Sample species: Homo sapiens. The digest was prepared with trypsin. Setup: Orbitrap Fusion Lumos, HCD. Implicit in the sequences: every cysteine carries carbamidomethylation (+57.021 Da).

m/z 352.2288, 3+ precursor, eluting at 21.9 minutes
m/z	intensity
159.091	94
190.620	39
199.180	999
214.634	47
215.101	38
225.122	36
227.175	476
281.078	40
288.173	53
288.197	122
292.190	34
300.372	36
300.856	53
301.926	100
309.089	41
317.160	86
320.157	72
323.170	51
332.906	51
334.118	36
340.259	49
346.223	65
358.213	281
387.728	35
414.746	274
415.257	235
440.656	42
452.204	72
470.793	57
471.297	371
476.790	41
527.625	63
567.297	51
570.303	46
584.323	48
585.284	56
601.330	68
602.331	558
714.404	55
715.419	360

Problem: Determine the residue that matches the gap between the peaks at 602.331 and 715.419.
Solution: Spacing 113.088 -> leucine or isoleucine (L/I), residue mass 113.084.

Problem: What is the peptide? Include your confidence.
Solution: {"LLLIWQHK[Label:2H(4)]": "99%"}

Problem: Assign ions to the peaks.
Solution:
y2: 288.20
y4: 602.33
y5: 715.42
y5^2: 358.21
y7^2: 471.30
b2: 227.18
b3: 340.26
y4-H2O: 584.32
a2: 199.18
precursor-H2O^3: 346.22
internal WQH: 452.20
immonium W: 159.09

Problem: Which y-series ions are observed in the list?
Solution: y2, y4, y5 and y7.

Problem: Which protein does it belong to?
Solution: E3 ubiquitin-protein ligase UBR4 (UBR4, Q5T4S7), residues 760 to 767.

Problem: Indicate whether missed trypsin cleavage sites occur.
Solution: It has none.